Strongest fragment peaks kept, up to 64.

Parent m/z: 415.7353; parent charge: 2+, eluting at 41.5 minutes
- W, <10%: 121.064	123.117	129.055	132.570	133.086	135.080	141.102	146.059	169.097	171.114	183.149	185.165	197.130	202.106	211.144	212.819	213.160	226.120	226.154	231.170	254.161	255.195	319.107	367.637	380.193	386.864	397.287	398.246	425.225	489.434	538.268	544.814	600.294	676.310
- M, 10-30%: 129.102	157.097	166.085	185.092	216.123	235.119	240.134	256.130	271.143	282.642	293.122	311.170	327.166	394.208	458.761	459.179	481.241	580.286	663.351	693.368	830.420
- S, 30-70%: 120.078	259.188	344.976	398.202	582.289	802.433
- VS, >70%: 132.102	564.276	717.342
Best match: SPAAATTVL (99%)
PTMs: none; Elemental formula: C36H63N9O13; Monoisotopic mass: 829.4545 Da; Explained intensity: 33%; Bonds covered: 6 of 8; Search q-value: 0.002; Source protein: Transcription factor E4F1 (E4F1, Q66K89); Location: 613-621; Residues whose order the peaks leave open: S1-P2
Peak assignments: 132.102: y1, 157.097: a2, 185.092: b2, 213.160: y2-H2O, 231.170: y2, 240.134: internal-PAA, 256.130: b3, 311.170: internal-PAAA, 327.166: b4, 380.193: b5-H2O, 398.202: b5, 481.241: b6-H2O, 582.289: b7-H2O, 600.294: b7

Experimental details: The sample comes from Homo sapiens. Recorded for this sample: strain: C1R.B*07:02; material: B-lymphoblastoid cells; genotype: transfected with HLA-B*07:02; treatment: uninfected; extract: HLA class I peptides immunopurified with W6/32 antibody; fraction: pool 3. The peptides under study were measured in the absence of a protease digestion step. Instrument of acquisition: Q Exactive.